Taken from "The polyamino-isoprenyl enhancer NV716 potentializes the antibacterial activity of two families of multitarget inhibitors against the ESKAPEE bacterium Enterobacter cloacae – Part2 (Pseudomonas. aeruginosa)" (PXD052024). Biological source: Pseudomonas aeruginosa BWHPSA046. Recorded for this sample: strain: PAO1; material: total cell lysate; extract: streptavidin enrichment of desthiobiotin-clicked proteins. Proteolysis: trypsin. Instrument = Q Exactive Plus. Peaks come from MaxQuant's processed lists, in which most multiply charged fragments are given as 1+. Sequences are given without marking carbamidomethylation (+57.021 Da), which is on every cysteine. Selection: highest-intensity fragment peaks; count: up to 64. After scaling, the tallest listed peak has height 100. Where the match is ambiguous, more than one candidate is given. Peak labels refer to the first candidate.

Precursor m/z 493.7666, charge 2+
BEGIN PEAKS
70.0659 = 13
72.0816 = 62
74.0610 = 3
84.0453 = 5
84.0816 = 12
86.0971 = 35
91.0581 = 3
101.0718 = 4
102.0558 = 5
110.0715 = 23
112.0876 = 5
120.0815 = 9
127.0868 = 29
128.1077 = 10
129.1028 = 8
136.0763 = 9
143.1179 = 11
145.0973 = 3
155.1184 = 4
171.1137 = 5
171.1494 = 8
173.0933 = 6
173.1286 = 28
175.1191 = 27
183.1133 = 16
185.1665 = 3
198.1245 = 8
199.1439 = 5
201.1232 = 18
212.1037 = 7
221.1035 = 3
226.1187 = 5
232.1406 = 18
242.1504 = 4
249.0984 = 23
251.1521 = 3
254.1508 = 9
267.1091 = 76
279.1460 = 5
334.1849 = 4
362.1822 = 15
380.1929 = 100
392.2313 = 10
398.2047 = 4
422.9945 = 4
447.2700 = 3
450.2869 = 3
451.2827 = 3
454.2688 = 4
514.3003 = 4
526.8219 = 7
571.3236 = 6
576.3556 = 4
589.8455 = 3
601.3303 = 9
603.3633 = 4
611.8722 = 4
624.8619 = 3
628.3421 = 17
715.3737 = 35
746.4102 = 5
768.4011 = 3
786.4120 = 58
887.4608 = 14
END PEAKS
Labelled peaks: 175.1191: y1+, 514.3003: y4+, 571.3236: y5+, 628.3421: y6+, 715.3737: y7+, 786.4120: y8+, 887.4608: y9+, 201.1232: b2+, 768.4011: y8-H2O+, 183.1133: b2-H2O+, 254.1508: b3-H2O+, 398.2047: b5-H2O+, 173.1286: a2+, 145.0973: TA-CO internal, 173.0933: TA internal, 212.1037: GGP internal, 70.0659: imm(P), 72.0816: imm(V), 74.0610: imm(T), 84.0453: imm(E-H2O), 86.0971: imm(L/I), 102.0558: imm(E), 112.0876: imm(R-NH3)
Rank 1: VTASGGPLER
Match confidence: almost certain
Theoretical neutral mass: 985.5193 Da | Bonds covered: 7 of 9 | Measured neutral mass: 985.519 Da | Order not fixed by the main ion series: P7-E9